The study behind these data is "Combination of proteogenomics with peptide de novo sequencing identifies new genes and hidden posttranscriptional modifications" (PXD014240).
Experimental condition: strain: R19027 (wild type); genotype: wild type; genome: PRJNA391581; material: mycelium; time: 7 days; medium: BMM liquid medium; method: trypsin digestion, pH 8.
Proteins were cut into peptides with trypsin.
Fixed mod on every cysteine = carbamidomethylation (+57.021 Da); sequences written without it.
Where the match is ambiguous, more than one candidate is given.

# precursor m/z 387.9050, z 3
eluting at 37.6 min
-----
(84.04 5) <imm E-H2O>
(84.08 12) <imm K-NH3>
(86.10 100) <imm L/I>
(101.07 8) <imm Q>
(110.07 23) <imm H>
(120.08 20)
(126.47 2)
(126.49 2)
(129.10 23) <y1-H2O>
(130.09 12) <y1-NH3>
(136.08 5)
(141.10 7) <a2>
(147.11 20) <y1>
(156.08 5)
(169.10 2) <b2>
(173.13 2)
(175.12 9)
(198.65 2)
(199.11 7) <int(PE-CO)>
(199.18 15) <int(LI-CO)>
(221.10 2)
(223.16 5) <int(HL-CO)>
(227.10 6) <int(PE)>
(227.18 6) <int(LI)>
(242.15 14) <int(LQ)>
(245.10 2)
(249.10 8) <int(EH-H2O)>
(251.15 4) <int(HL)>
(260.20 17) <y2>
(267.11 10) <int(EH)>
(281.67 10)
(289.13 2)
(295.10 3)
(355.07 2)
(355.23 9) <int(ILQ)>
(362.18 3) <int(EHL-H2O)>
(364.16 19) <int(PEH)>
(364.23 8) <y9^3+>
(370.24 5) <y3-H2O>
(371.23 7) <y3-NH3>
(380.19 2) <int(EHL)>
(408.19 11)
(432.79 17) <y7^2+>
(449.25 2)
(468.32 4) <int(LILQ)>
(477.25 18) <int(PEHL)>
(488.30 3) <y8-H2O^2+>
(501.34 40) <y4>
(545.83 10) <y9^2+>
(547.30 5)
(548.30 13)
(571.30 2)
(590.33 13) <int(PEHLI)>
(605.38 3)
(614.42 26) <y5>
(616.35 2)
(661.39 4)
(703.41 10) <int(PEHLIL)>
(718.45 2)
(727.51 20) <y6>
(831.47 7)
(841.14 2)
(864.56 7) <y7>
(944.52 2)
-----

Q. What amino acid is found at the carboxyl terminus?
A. K = lysine.

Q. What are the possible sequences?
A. APEHLILQIK
Match probability: 99%